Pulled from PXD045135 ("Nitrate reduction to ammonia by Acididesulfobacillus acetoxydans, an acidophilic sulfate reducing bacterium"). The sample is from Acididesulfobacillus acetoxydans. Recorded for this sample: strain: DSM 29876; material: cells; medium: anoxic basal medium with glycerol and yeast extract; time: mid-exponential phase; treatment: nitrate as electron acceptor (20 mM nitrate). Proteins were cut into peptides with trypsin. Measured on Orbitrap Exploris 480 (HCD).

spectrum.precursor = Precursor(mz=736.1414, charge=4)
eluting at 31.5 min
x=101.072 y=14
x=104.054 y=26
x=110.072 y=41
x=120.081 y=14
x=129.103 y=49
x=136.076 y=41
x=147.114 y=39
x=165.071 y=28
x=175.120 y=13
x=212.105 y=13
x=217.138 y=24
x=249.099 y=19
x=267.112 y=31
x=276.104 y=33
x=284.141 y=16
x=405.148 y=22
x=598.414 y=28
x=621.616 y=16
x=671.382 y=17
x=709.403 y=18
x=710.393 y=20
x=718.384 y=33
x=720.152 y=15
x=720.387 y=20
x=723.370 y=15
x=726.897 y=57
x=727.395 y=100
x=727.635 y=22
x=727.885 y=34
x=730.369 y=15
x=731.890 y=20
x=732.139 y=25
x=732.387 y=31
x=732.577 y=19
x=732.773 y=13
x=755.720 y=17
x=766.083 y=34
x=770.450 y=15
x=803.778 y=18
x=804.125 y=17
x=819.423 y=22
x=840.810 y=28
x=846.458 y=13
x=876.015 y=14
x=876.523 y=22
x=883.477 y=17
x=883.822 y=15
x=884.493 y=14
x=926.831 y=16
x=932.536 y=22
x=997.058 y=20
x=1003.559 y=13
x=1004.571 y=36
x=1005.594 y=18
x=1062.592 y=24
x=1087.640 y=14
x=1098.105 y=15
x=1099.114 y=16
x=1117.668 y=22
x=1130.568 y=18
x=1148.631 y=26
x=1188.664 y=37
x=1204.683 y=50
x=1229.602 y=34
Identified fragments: 101.072 imm. Q | 104.054 imm. M | 110.072 imm. H | 129.103 y1-H2O | 147.114 y1 | 212.105 b2-CH4SO | 217.138 y4++ | 276.104 b2 | 405.148 b3 | 731.890 p-NH3++++ | 732.139 p-NH3++++ iso1 | 732.387 p-NH3++++ iso2 | 766.083 y21+++ | 803.778 y22+++ | 846.458 y23+++ | 876.015 y16++ | 876.523 y16++ iso1 | 932.536 y17++ | 997.058 y18++ | 1062.592 y19++ | 1098.105 y20++ | 1148.631 y21++
Potential peptides:
#1 M[Oxidation]QEQITAMELQNLREAIAAHTLSAKK, 0.90
Calculated monoisotopic mass: 2940.5161 Da
Precursor error: +6.9 ppm
Explained intensity: 35%
Cleavages seen: 11 of 25
Neutral mass: 2940.536 Da
Order not shown by the fragments: M1-Q2, Q11-L22, S23-K25